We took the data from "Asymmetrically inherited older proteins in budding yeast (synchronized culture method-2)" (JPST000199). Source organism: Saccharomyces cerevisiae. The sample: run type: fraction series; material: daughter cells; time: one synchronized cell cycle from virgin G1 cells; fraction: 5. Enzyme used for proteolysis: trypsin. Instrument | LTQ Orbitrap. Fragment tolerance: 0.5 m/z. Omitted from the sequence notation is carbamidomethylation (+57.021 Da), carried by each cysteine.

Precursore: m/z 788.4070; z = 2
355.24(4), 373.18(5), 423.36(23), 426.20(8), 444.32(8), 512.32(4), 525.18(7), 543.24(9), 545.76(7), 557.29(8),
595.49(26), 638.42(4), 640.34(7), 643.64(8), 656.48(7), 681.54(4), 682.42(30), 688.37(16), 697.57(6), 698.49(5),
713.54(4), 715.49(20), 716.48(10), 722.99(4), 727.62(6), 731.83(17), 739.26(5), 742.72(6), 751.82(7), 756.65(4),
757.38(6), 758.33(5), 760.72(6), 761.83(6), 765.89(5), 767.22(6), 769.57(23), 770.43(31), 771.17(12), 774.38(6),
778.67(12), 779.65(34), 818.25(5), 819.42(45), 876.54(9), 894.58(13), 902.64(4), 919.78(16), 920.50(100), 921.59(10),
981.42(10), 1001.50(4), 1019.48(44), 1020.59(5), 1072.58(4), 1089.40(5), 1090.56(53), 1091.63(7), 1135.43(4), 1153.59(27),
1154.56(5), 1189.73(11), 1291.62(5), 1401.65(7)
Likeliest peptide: ISGEVAVTHSGDLER(+6.02)
Certainty: 99%
Modifications: a heavy SILAC label on R15; Formula: C59[13C]6H108N20O25; Theoretical neutral mass: 1574.7996 Da; Error: -0.1 ppm; Matched intensity: 62%; Cleavages seen: 10 of 14; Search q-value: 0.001; Protein match: Regulator of Ty1 transposition protein 107 (RTT107, P38850); Position in protein: 551-565; Organism: Saccharomyces cerevisiae; Observed mass: 1574.799 Da
Ions assigned: 423.36 (y(3)) | 557.29 (b(6)) | 595.49 (y(5) or y(11)^2) | 638.42 (b(7)-H2O) | 656.48 (b(7)) | 682.42 (y(6)) | 688.37 (y(13)^2) | 731.83 (y(14)^2) | 757.38 (b(8)) | 779.65 (prec-H2O^2) | 819.42 (y(7)) | 876.54 (b(9)-H2O) | 894.58 (b(9)) | 920.50 (y(8)) | 921.59 (y(8) isotope) | 981.42 (b(10)) | 1001.50 (y(9)-H2O) | 1019.48 (y(9)) | 1072.58 (y(10)-H2O) | 1090.56 (y(10)) | 1091.63 (y(10) isotope) | 1153.59 (b(12)) | 1154.56 (b(12) isotope) | 1189.73 (y(11))